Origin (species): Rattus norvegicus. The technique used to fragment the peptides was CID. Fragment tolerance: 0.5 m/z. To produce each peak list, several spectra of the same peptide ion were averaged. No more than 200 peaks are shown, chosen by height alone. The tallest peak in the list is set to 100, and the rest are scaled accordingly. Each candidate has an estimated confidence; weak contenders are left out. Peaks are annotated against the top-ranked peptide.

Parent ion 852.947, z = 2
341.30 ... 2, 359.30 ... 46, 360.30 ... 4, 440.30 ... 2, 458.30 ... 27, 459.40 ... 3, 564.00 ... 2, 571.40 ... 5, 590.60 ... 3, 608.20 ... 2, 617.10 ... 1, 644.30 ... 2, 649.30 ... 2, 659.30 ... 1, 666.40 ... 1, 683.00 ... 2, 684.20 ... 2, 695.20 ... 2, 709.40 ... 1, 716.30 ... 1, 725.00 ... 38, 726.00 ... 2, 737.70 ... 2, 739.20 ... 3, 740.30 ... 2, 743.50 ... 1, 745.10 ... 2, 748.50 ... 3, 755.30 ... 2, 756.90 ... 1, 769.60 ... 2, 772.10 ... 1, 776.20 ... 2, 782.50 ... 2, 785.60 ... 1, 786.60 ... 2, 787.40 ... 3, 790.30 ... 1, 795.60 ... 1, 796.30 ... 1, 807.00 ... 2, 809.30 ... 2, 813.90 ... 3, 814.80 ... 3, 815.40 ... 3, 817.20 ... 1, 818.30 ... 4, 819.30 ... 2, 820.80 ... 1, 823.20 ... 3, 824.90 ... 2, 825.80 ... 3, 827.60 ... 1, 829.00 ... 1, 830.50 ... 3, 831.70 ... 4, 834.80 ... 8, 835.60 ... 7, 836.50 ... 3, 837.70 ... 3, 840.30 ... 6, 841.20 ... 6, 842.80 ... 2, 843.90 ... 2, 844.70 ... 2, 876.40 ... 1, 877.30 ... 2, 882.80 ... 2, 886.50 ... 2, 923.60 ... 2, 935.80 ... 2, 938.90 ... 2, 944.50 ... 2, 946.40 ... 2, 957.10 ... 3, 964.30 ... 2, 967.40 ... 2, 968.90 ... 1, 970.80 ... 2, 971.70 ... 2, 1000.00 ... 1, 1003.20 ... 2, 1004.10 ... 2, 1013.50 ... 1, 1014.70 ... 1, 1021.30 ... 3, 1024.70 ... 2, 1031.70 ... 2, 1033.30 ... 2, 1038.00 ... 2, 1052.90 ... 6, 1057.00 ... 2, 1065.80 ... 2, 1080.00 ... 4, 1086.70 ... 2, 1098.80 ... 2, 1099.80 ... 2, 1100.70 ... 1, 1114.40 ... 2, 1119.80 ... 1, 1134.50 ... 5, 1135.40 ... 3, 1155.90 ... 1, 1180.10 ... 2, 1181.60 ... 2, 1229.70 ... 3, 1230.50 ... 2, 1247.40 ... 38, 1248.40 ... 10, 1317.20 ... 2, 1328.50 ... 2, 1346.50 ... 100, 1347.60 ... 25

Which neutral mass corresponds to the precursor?
1703.879 Da, which is the difference m/z − 1.00728 multiplied by 2.

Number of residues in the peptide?
The peptide has 16 residues.

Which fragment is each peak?
y3 359.30
y4 458.30
y5 571.40
b7 748.50
b11 1134.50
b12 1247.40
b13 1346.50
b12-18 1229.70
y3 isotope 360.30
y4 isotope 459.40
b11 isotope 1135.40
b12-18 isotope 1230.50
b12 isotope 1248.40
b13 isotope 1347.60

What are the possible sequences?
* CLVGEFVSDALLVPDK [confident, 99%]